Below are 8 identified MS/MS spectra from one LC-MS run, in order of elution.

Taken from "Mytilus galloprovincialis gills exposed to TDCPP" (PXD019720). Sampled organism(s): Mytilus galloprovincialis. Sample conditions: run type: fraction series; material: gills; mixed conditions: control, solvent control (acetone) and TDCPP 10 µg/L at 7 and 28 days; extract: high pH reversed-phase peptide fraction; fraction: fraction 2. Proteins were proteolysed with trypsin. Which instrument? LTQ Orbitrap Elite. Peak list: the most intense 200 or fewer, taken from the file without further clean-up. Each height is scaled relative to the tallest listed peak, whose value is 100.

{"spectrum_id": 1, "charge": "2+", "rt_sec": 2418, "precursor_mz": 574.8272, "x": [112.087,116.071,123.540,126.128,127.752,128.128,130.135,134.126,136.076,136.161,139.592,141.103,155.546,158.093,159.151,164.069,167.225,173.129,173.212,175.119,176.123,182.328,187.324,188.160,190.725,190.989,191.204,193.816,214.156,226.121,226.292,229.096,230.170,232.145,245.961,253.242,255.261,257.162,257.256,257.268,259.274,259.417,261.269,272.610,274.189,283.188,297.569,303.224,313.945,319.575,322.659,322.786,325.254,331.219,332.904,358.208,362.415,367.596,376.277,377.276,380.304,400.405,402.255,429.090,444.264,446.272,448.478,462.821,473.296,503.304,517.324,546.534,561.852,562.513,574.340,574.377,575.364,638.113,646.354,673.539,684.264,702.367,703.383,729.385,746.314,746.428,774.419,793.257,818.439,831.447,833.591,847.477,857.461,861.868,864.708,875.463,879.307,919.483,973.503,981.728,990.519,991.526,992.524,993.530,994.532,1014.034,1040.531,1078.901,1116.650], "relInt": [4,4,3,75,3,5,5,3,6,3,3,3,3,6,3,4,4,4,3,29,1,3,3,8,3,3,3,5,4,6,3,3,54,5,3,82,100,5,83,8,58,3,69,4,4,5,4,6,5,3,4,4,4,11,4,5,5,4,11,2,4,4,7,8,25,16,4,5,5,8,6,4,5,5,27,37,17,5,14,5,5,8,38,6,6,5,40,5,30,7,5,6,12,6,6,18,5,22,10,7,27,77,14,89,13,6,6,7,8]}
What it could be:
* (tmt)-TATAEATVR (prob. 99%)
Protein: Mitochondrial proton/calcium exchanger protein (MGAL_10B055056, A0A8B6GYG8)
Ion assignments: 175.12 (y(1)), 274.19 (y(2)), 446.27 (y(4)), 646.35 (y(6)), 818.44 (y(8)), 331.22 (b(1)), 402.26 (b(2)), 503.30 (b(3)), 703.38 (b(5)), 774.42 (b(6)), 875.46 (b(7)), 158.09 (y(1)-17), 257.16 (y(2)-17), 358.21 (y(3)-17), 729.39 (y(7)-18), 857.46 (b(7)-18), 303.22 (a(1)), 746.43 (a(6)), 847.48 (a(7)), 112.09 (imm R-17), 230.17 (whole tag), 126.13 (reporter), 128.13 (reporter), 130.14 (reporter), 176.12 (y(1) M+1)

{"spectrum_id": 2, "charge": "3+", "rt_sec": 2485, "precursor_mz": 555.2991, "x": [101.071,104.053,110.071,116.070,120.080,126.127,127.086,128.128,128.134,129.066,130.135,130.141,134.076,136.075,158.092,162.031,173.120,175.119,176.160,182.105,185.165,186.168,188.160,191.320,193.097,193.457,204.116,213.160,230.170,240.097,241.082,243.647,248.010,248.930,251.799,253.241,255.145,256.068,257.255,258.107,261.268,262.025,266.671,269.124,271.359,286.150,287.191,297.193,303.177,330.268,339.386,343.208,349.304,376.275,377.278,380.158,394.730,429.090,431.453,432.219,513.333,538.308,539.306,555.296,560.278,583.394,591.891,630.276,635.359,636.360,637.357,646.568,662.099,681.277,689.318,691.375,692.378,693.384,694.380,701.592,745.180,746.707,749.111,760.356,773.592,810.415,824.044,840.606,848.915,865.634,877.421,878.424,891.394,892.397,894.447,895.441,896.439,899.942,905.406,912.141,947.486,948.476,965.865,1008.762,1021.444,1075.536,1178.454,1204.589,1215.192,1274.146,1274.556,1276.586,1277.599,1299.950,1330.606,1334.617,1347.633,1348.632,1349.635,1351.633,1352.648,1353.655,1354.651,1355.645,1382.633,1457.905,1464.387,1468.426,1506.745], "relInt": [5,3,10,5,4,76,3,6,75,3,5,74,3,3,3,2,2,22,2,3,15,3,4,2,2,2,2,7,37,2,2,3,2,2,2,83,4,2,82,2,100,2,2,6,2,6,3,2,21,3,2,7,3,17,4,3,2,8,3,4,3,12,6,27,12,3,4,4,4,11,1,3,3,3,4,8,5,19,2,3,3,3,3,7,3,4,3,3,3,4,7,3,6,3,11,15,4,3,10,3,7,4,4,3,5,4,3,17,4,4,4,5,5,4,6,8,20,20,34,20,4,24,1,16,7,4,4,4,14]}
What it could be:
* (tmt)-GK(tmt)EMAEQEQR (prob. 90%)
Ion assignments: 175.12 (y(1)), 303.18 (y(2)), 432.22 (y(3)), 560.28 (y(4)), 689.32 (y(5)), 760.36 (y(6)), 891.39 (y(7)), 287.19 (b(1)), 158.09 (y(1)-17), 286.15 (y(2)-17), 555.30 (precursor^3), 101.07 (imm Q), 104.05 (imm M), 230.17 (whole tag), 126.13 (reporter), 128.13 (reporter), 128.13 (reporter), 130.14 (reporter), 130.14 (reporter), 892.40 (y(7) M+1)

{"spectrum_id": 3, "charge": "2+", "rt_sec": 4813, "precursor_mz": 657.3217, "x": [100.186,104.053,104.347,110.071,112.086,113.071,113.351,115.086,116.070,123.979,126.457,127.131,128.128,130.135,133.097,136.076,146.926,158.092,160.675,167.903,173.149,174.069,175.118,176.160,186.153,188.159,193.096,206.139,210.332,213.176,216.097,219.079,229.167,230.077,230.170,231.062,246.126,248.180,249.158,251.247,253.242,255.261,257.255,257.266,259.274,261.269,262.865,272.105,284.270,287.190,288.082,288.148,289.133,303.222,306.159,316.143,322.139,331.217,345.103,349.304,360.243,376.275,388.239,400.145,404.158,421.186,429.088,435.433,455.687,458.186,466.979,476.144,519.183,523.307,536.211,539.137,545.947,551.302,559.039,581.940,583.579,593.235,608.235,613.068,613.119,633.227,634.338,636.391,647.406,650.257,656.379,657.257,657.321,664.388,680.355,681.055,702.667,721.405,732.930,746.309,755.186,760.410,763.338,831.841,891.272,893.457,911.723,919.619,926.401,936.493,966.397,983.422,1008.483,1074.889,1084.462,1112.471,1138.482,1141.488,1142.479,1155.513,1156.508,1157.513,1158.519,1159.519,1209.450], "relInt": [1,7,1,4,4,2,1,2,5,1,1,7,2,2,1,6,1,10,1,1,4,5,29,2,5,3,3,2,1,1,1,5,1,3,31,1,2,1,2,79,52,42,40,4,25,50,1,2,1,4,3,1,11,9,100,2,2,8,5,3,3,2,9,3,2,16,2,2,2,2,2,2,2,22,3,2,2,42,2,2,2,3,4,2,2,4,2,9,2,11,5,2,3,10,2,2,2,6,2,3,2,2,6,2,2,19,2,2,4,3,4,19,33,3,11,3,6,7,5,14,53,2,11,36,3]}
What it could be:
* (tmt)-TGYIGGDDMR (prob. 99%)
Protein: EF-hand domain-containing protein 1 (MGAL_10B034900, A0A8B6DR40)
Ion assignments: 175.12 (y(1)), 306.16 (y(2)), 421.19 (y(3)), 536.21 (y(4)), 593.24 (y(5)), 650.26 (y(6)), 763.34 (y(7)), 926.40 (y(8)), 983.42 (y(9)), 331.22 (b(1)), 388.24 (b(2)), 551.30 (b(3)), 664.39 (b(4)), 721.41 (b(5)), 893.46 (b(7)), 1008.48 (b(8)), 158.09 (y(1)-17), 288.15 (y(2)-18), 289.13 (y(2)-17), 404.16 (y(3)-17), 519.18 (y(4)-17), 633.23 (y(6)-17), 746.31 (y(7)-17), 966.40 (y(9)-17), 303.22 (a(1)), 360.24 (a(2)), 523.31 (a(3)), 636.39 (a(4)), 657.32 (precursor^2), 230.08 (int(GGD)), 288.08 (int(GDD)), 345.10 (int(GGDD)), 104.05 (imm M), 112.09 (imm R-17), 136.08 (imm Y), 230.17 (whole tag), 127.13 (reporter), 128.13 (reporter), 130.14 (reporter)

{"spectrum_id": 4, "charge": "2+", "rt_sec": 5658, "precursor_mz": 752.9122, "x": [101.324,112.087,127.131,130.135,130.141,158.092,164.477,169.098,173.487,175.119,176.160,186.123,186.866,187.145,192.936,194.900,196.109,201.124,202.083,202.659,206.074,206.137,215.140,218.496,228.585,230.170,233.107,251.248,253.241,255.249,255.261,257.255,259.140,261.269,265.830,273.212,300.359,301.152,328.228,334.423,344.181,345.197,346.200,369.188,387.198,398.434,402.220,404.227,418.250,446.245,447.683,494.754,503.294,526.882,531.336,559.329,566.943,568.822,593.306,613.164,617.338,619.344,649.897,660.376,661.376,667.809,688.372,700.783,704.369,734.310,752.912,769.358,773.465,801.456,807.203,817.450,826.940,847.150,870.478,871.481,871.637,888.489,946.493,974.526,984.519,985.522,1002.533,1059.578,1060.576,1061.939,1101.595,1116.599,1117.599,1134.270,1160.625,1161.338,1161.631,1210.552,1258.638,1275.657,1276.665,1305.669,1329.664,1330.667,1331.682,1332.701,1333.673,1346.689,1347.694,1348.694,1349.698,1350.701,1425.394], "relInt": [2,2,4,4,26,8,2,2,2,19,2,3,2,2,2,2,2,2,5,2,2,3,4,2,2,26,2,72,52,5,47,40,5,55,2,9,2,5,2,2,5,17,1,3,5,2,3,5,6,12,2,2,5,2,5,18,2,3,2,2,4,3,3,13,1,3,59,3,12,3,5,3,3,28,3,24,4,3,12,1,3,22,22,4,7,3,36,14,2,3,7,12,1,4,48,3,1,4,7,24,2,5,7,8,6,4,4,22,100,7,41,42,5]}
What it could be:
* (tmt)-DTLEISNVQTR (prob. 99%)
Protein: Coiled-coil domain-containing protein 40 (MGAL_10B003440, A0A8B6EYH3)
Ion assignments: 175.12 (y(1)), 404.23 (y(3)), 503.29 (y(4)), 617.34 (y(5)), 704.37 (y(6)), 817.45 (y(7)), 946.49 (y(8)), 1059.58 (y(9)), 1160.63 (y(10)), 345.20 (b(1)), 446.25 (b(2)), 559.33 (b(3)), 688.37 (b(4)), 801.46 (b(5)), 888.49 (b(6)), 1002.53 (b(7)), 1101.60 (b(8)), 158.09 (y(1)-17), 259.14 (y(2)-17), 387.20 (y(3)-17), 870.48 (b(6)-18), 984.52 (b(7)-18), 418.25 (a(2)), 531.34 (a(3)), 660.38 (a(4)), 773.47 (a(5)), 752.91 (precursor^2), 301.15 (int(SNV)), 344.18 (int(TLE)), 112.09 (imm R-17), 230.17 (whole tag), 127.13 (reporter), 130.14 (reporter), 130.14 (reporter), 346.20 (b(1) M+1), 661.38 (a(4) M+1), 871.48 (b(6)-18 M+1), 985.52 (b(7)-18 M+1), 1060.58 (y(9) M+1), 1161.63 (y(10) M+1)

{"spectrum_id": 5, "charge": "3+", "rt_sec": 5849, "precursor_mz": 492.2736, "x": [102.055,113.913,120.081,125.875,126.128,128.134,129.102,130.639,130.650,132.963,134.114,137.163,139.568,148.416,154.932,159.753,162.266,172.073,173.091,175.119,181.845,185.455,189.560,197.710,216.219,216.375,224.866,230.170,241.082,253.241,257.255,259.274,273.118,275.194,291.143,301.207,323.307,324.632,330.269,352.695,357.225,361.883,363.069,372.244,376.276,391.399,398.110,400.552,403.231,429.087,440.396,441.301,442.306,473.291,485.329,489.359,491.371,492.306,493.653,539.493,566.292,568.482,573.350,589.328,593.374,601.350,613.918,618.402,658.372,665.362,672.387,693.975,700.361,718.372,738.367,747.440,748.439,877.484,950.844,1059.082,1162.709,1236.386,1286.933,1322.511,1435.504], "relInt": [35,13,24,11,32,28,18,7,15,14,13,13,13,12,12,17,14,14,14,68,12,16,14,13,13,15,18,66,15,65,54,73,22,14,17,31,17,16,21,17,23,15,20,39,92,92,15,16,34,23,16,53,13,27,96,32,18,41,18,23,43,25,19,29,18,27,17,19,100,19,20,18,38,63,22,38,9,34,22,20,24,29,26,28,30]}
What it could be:
* (tmt)-AATQGVESVIDR (prob. 99%)
Protein: Annexin (MGAL_10B036315, A0A8B6HKX6)
Ion assignments: 175.12 (y(1)), 403.23 (y(3)), 589.33 (y(5)), 718.37 (y(6)), 301.21 (b(1)), 372.24 (b(2)), 473.29 (b(3)), 601.35 (b(4)), 658.37 (b(5)), 273.12 (y(2)-17), 700.36 (y(6)-18), 102.06 (imm E), 230.17 (whole tag), 126.13 (reporter), 128.13 (reporter)

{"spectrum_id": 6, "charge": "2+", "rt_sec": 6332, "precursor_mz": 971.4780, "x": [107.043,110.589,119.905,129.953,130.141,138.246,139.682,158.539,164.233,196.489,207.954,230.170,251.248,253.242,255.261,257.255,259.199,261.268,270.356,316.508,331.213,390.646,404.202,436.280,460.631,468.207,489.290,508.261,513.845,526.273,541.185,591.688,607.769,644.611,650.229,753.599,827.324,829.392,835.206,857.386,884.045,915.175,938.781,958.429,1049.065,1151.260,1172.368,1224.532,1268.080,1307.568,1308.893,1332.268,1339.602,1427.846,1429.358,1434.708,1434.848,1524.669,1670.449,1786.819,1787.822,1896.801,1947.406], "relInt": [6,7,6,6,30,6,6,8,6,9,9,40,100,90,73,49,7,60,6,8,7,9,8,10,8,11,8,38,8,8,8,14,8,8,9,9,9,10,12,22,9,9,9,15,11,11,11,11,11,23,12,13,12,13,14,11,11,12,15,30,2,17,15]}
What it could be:
* (tmt)-YDYGETYGEATSK(tmt) (prob. 90%)
Protein: Ciliary microtubule inner protein 2C (MGAL_10B076447, A0A8B6CXZ8)
Ion assignments: 1434.71 (y(11)), 508.26 (b(2)), 857.39 (b(5)), 958.43 (b(6)), 1307.57 (b(9)), 829.39 (a(5)), 230.17 (whole tag), 130.14 (reporter)

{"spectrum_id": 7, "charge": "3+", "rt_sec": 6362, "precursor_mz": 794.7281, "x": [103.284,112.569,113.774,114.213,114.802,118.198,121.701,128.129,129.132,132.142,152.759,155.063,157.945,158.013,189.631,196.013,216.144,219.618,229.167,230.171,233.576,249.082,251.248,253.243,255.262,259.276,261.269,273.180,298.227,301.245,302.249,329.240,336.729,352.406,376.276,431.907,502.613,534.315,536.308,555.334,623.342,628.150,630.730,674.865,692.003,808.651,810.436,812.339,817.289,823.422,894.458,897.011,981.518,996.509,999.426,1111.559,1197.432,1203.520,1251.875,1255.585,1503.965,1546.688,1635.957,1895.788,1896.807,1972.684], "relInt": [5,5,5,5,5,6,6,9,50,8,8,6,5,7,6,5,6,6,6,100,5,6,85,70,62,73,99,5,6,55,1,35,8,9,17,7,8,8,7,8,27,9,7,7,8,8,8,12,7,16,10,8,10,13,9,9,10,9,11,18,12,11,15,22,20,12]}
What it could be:
* (tmt)-VPEATRDEMETAAESC(cam)K(tmt) (prob. 99%)
Protein: Aldehyde dehydrogenase domain-containing protein (MGAL_10B070901, A0A8B6EUV2)
Ion assignments: 376.28 (y(1)), 536.31 (y(2)), 623.34 (y(3)), 823.42 (y(5)), 894.46 (y(6)), 1255.59 (y(9)), 329.24 (b(1)), 555.33 (b(3)), 981.52 (b(7)-17), 301.25 (a(1)), 230.17 (whole tag), 128.13 (reporter), 129.13 (reporter), 302.25 (a(1) M+1)

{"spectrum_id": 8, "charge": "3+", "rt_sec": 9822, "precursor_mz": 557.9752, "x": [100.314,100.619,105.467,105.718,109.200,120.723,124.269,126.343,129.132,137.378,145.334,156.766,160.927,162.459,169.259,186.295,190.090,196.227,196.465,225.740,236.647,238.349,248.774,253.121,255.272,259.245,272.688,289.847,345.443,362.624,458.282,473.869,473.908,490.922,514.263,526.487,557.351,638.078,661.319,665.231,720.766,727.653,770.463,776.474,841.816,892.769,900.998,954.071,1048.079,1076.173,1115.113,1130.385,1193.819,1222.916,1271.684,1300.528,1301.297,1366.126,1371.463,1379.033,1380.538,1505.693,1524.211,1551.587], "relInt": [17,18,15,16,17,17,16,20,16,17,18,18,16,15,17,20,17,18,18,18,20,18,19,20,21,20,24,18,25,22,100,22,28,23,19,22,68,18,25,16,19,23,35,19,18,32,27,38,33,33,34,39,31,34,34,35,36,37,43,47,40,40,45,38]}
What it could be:
* (tmt)-LDVVNLQEELDR (prob. 90%)
Protein: Dynein light intermediate chain, axonemal (MGAL_10B056931, A0A8B6HSL7)
Ion assignments: 661.32 (y(5)), 458.28 (b(2)), 770.46 (b(5)), 514.26 (y(4)-18), 129.13 (reporter)